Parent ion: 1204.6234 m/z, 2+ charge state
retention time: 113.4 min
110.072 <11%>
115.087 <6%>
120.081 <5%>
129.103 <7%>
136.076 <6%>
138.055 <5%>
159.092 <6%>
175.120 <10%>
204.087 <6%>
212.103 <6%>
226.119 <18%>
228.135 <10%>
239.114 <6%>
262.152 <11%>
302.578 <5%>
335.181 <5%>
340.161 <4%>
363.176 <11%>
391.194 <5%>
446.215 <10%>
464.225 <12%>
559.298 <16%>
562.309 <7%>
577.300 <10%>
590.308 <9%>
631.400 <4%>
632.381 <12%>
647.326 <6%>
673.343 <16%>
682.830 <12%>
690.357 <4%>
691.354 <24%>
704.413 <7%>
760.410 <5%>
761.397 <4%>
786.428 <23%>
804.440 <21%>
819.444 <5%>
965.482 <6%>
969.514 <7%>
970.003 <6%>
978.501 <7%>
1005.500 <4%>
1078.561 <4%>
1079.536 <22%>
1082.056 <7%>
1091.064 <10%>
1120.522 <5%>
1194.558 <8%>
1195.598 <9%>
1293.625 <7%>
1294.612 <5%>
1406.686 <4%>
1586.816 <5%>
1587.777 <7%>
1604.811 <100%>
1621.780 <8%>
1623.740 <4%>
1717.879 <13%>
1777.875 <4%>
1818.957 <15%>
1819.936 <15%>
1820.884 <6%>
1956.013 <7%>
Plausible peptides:
#1 INPQHTIPTLVDNGFALWESR (0.99)
Mods: none | Chemical formula: C109H166N30O32 | Calculated mass: 2407.2284 Da | Intensity explained: 71% | Bond coverage: 14 of 20 | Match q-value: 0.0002 | Protein match: Glutathione S-transferase delta (GSTd1, A0A077CXE3) | Residues: 48-68 | Organism: Tenebrio molitor | Measured neutral mass: 2407.232 Da | Order not shown by the fragments: I1-N2, P3-Q4, P8-L10, G14-F15, L17-W18
Ion assignments:
* 1604.811 = y14
* 691.354 = b6
* 786.428 = b7-H2O
* 1079.536 = y9
* 804.440 = b7
* 226.119 = internal-PQ
* 673.343 = b6-H2O
* 1818.957 = y16
* 1717.879 = y15
* 464.225 = internal-PQHT
* 262.152 = y2
* 363.176 = internal-PQH
* 110.072 = immonium H
* 228.135 = b2
* 1091.064 = y19²⁺
* 175.120 = y1
* 590.308 = b5
* 1194.558 = y10
* 562.309 = a5
* 1293.625 = y11
* 1956.013 = y17
* 1082.056 = y19-H2O²⁺
* 1587.777 = y14-NH3
* 978.501 = y17²⁺
* 969.514 = y17-H2O²⁺
* 212.103 = internal-NP
* 965.482 = y8
* 159.092 = immonium W
* 647.326 = y11²⁺
* 239.114 = internal-HT
* 970.003 = y17-NH3²⁺
* 1586.816 = y14-H2O
* 120.081 = immonium F
* 391.194 = y3
* 340.161 = internal-NPQ
* 690.357 = y5
* 761.397 = y6

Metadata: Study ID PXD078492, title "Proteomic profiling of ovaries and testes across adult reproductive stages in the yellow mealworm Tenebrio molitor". The material is from Tenebrio molitor. The sample: material: ovary; time: 1 days post-eclosion. The digestion used trypsin. The peptide ions were fragmented by HCD; the mass spectrometer was Q Exactive HF.